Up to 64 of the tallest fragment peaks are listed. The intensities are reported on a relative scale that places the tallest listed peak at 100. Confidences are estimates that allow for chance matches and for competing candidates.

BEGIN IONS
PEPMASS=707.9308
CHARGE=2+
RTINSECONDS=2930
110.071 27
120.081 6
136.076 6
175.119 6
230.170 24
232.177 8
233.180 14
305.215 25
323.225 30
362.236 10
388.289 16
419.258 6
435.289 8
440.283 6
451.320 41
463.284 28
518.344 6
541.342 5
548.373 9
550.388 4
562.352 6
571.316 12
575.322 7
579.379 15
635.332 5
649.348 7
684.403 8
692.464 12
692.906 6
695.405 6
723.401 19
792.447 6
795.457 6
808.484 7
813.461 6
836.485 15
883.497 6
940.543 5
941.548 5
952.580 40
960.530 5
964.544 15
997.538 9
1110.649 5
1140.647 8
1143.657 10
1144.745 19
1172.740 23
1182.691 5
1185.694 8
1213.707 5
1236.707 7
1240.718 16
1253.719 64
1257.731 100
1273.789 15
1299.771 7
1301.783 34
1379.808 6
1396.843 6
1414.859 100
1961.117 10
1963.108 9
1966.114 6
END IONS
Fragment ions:
m/z 136.076: Y immonium
m/z 305.215: intact tag
m/z 362.236: b1
m/z 435.289: a2
m/z 451.320: y1
m/z 463.284: b2
m/z 562.352: y2-NH3
m/z 579.379: y2
m/z 692.464: y3
m/z 695.405: a4
m/z 723.401: b4
m/z 808.484: a5
m/z 836.485: b5
m/z 952.580: y5
m/z 964.544: b6
m/z 1414.859: p
Rank 1: (tmtpro)-GTPYLQK(tmtpro)
Probability: 98%
Chemical formula: C53[13C]14H109N11[15N]4O17
Calculated mass: 1413.8477 Da
Precursor error: -0.5 ppm
Matched intensity: 36%
Backbone bonds with an ion: 5 of 6
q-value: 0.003
Organism: Rattus norvegicus
Precursor neutral mass: 1413.847 Da
Order not shown by the fragments: P3-Y4

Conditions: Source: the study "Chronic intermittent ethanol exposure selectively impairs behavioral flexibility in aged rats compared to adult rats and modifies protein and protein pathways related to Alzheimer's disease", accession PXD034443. The biological material was derived from Rattus norvegicus. Conditions of this sample: material: hippocampus; time: aged (70 weeks old at start); tmt mix: ethanol gavage and water gavage rats; fraction: 12. Enzyme: trypsin. Analysis was carried out on Q Exactive HF.